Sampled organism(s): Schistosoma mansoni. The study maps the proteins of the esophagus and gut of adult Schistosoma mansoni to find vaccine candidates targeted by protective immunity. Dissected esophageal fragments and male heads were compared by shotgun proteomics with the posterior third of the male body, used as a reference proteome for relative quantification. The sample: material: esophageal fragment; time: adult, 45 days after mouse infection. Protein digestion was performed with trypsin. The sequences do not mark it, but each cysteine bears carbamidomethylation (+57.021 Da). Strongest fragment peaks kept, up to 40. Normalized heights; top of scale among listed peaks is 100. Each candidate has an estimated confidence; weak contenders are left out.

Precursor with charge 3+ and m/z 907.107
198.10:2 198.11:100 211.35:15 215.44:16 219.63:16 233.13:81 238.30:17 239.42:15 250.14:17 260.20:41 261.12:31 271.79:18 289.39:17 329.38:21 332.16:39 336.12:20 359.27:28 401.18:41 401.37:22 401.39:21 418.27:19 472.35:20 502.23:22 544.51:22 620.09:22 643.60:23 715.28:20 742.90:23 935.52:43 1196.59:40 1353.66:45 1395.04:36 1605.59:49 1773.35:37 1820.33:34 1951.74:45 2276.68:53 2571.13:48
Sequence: YDGVWSVEVPYASAMENDYALVLK 0.90
Modified residues: none
Chemical formula: C125H183N27O39S
Intensity explained: 17%
Cleavages seen: 6 of 23
Protein's organism: Schistosoma mansoni
Measured neutral mass: 2718.299 Da
Ion assignments: 260.20 [y2], 359.27 [y3], 472.35 [y4], 935.52 [y8], 1353.66 [y12], 336.12 [b3]